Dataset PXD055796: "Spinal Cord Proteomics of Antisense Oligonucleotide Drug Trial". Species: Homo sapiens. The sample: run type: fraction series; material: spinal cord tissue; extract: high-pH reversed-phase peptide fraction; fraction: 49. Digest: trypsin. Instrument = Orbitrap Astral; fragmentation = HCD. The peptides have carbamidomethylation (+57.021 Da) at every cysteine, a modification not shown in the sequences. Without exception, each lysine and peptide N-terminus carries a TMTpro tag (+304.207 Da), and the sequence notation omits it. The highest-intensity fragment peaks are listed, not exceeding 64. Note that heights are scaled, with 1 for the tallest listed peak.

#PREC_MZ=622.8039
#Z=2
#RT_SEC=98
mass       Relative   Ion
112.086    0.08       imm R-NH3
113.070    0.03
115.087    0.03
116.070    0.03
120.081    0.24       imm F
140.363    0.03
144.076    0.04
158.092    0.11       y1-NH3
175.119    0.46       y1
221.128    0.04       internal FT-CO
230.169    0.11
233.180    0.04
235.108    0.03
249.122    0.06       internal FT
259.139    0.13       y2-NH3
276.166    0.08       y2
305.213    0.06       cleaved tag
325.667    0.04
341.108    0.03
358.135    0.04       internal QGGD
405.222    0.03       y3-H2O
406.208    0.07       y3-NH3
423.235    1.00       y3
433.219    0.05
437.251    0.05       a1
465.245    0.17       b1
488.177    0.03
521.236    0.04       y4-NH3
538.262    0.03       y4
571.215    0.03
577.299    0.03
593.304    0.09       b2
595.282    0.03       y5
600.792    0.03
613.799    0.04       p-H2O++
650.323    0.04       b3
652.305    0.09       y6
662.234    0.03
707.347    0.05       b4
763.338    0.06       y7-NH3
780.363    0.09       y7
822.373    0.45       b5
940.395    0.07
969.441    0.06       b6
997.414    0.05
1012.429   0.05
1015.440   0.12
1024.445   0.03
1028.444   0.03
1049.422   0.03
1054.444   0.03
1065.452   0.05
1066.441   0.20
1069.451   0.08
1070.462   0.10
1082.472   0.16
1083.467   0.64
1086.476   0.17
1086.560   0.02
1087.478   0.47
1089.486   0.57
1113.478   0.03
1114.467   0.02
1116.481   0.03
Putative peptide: CQGGDFTR, 99%
Modifications: only the fixed ones
Formula: C45[13C]7H82N14[15N]2O17S
Monoisotopic mass: 1243.5940 Da
Precursor error: -0.6 ppm
Cleavages seen: 7 of 7
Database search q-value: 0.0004
Observed mass: 1243.593 Da
Residues the ladder does not order: none